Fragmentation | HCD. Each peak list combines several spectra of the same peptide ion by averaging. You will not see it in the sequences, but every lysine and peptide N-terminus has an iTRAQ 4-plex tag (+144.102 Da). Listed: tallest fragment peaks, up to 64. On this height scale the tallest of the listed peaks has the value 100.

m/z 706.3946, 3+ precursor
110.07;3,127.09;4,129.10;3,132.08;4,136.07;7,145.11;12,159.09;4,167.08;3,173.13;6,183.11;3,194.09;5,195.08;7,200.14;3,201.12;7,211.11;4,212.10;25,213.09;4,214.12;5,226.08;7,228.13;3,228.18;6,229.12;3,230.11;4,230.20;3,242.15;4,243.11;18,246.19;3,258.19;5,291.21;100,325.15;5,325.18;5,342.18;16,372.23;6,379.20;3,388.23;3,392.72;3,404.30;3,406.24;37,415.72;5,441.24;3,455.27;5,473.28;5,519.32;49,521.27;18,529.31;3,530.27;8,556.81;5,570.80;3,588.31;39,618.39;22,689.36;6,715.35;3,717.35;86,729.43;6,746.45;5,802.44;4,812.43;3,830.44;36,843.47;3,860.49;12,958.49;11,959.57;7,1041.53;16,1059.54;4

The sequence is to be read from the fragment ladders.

The precursor is at m/z 706.3946, its charge is 3+, and its neutral mass is 2116.162 Da.

We read the y series from the C-terminus, starting from water plus a proton (19.018):
y1 291.21: +272.19 = K(+144.10)
y2 406.24: +115.03 = D
y3 519.32: +113.08 = L/I
y4 618.39: +99.07 = V
y5 746.45: +128.06 = Q
y6 860.49: +114.04 = N
y7 959.57: +99.08 = V
MH+ exceeds the last y ion by 1157.60, corresponding to a gap of unknown composition

b fragments, read from the N-terminus, starting with one proton (1.007):
b1 258.19: +257.18 = L/I with the terminal +144.10
b2 372.23: +114.04 = N
b3 473.28: +101.05 = T
b4 588.31: +115.03 = D
b5 717.35: +129.04 = E
b6 830.44: +113.09 = L/I
b7 958.49: +128.05 = Q
b8 1059.54: +101.05 = T

b 1059.54 plus y 959.57 differs from the neutral mass plus two protons by 99.07 = V

We match the spectrum to LNTDEIQTVVNQVIDK, calculated mass 2116.162 Da. The ladders do not distinguish L from I.

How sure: very high
Peak labels: y1 at 291.21, y2 at 406.24, y3 at 519.32, y4 at 618.39, y5 at 746.45, y6 at 860.49, y7 at 959.57, b1 at 258.19, b2 at 372.23, b3 at 473.28, b4 at 588.31, b5 at 717.35, b6 at 830.44, b7 at 958.49, b8 at 1059.54, y2-H2O at 388.23, y5-NH3 at 729.43, y6-NH3 at 843.47, b3-H2O at 455.27, b6-H2O at 812.43, b8-H2O at 1041.53, a1 at 230.20, a5 at 689.36, a6 at 802.44, int(TV-CO) at 173.13, int(TV-H2O) at 183.11, int(QV-CO) at 200.14, int(TV) at 201.12, int(QT-H2O) at 212.10, int(VN) at 214.12, int(QV) at 228.13, int(ID) at 229.12, int(QT) at 230.11, int(IQ) at 242.15, int(NQ) at 243.11, int(VNQ) at 342.18, int(VVNQ) at 441.24, cleaved tag at 145.11